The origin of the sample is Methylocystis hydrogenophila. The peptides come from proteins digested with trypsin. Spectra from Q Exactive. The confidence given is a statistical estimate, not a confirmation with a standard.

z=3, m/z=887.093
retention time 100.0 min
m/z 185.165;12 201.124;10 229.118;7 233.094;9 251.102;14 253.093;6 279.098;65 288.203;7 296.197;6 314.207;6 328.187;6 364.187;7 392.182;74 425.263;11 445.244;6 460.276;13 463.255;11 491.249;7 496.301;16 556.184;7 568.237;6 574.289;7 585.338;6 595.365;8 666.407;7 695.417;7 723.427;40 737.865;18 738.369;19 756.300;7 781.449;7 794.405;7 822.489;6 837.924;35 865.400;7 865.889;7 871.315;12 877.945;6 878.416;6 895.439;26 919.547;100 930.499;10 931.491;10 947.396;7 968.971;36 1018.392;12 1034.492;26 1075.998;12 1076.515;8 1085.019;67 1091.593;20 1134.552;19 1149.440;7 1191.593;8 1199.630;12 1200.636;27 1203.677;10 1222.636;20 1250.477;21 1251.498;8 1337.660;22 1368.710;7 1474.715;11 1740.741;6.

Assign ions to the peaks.
| m/z | ion |
|---|---|
| 201.124 | internal VT |
| 229.118 | internal DL |
| 233.094 | internal TM |
| 251.102 | a2 |
| 253.093 | internal HD |
| 279.098 | b2 |
| 288.203 | y2 |
| 296.197 | internal LVT-H2O |
| 314.207 | internal LVT |
| 328.187 | internal DLV |
| 364.187 | a3 |
| 392.182 | b3 |
| 425.263 | y3 |
| 460.276 | y9²⁺ |
| 463.255 | a4 |
| 491.249 | b4 |
| 496.301 | y4 |
| 574.289 | b5-H2O |
| 595.365 | y5 |
| 666.407 | y6 |
| 723.427 | y7 |
| 737.865 | y14²⁺ |
| 738.369 | y14²⁺+i |
| 794.405 | y15²⁺ |
| 822.489 | y8 |
| 837.924 | y16²⁺ |
| 895.439 | y17²⁺ |
| 919.547 | y9 |
| 968.971 | y18²⁺ |
| 1034.492 | y19²⁺ |
| 1075.998 | y20-H2O²⁺ |
| 1076.515 | y20-NH3²⁺ |
| 1085.019 | y20²⁺ |
| 1091.593 | y11 |
| 1134.552 | y21²⁺ |
| 1222.636 | y12 |
| 1337.660 | y13 |
| 1474.715 | y14 |
| 1740.741 | b15 |

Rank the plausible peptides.
YDLVTMFDSLHDMGDPVGAVAHIR - confident

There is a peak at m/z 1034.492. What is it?
The peak at m/z 1034.492 comes from y19²⁺, that is, the last 19 residues (MFDSLHDMGDPVGAVAHIR), charge 2+.

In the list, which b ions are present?
b2, b3, b4 and b15.

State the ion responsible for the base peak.
The ion y9 accounts for m/z 919.547: the last 9 residues (PVGAVAHIR), charge 1+.

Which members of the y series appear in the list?
y2, y3, y4, y5, y6, y7, y8, y9, y11, y12, y13, y14, y15, y16, y17, y18, y19, y20 and y21.